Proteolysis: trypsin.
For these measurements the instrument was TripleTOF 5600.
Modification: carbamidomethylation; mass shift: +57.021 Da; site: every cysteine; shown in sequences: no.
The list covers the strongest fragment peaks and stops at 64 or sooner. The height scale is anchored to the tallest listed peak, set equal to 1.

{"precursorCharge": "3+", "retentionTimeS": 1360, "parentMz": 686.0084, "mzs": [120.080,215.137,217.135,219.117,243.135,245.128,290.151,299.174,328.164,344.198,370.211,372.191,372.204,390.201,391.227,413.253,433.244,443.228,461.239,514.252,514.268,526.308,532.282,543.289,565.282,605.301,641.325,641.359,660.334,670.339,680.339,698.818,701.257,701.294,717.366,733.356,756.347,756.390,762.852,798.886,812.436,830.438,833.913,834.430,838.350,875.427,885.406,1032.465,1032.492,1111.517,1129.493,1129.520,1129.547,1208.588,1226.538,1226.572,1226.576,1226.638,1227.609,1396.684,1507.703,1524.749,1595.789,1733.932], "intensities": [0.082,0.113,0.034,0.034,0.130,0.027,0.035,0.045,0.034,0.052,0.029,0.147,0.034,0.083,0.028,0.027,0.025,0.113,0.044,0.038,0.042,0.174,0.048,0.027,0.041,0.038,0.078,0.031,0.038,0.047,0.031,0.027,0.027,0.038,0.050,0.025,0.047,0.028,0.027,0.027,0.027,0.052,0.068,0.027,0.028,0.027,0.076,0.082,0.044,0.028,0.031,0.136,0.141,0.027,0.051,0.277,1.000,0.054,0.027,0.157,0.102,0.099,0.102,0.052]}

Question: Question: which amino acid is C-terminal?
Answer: Arginine [R].

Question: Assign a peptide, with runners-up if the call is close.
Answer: ELFAAQGLPPFEDDHITR
Reliability: 99%

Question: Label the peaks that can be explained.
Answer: 526.308 [y4], 641.325 [y5 +D], 885.406 [y7 +ED], 1032.465 [y8 +F], 1129.520 [y9 +P], 1226.576 [y10 +P], 670.339 [y11^2 +L], 1396.684 [y12 +G], 1524.749 [y13 +Q], 1595.789 [y14 +A], 833.913 [y15^2 +A], 605.301 [y16^3 +F], 243.135 [b2 +EL], 390.201 [b3 +F], 461.239 [b4 +A], 532.282 [b5 +A], 660.334 [b6 +Q], 717.366 [b7 +G], 830.438 [b8 +L], 1111.517 [y9-H2O], 1208.588 [y10-H2O], 1507.703 [y13-NH3], 372.191 [b3-H2O], 443.228 [b4-H2O], 514.268 [b5-H2O], 812.436 [b8-H2O], 215.137 [a2], 433.244 [a4], 680.339 [prec-NH3^3], 217.135 [int(PF-CO)], 245.128 [int(PF)], 290.151 [int(FAA)], 299.174 [int(QGL)], 328.164 [int(AAQG)], 370.211 [int(AQGL)], 120.080 [immonium F]